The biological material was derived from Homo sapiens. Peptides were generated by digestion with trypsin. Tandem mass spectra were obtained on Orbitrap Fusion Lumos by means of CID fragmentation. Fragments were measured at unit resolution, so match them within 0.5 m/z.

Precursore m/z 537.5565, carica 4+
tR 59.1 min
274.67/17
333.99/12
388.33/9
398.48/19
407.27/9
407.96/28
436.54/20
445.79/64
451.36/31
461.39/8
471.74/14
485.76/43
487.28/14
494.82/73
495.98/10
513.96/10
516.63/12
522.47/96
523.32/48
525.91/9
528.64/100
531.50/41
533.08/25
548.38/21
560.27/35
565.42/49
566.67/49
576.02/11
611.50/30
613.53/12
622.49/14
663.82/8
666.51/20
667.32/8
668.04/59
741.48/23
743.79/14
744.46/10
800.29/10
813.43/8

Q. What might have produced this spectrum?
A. [TMTpro]-QAVHC[Carbamidomethyl]IHAIFTNK[TMTpro] (confidence 0.99)

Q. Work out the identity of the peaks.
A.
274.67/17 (none)
333.99/12 (y3 2+)
388.33/9 (none)
398.48/19 (none)
407.27/9 (none)
407.96/28 (none)
436.54/20 (none)
445.79/64 (b9 3+)
451.36/31 (y1)
461.39/8 (none)
471.74/14 (none)
485.76/43 (none)
487.28/14 (b2-NH3)
494.82/73 (b10 3+)
495.98/10 (none)
513.96/10 (none)
516.63/12 (none)
522.47/96 (none)
523.32/48 (none)
525.91/9 (none)
528.64/100 (b11 3+)
531.50/41 (none)
533.08/25 (none)
548.38/21 (y2-NH3)
560.27/35 (none)
565.42/49 (y2)
566.67/49 (none)
576.02/11 (b7 2+)
611.50/30 (b8 2+)
613.53/12 (none)
622.49/14 (none)
663.82/8 (none)
666.51/20 (y3)
667.32/8 (y3 iso1)
668.04/59 (b9 2+)
741.48/23 (b10 2+)
743.79/14 (none)
744.46/10 (none)
800.29/10 (none)
813.43/8 (y4)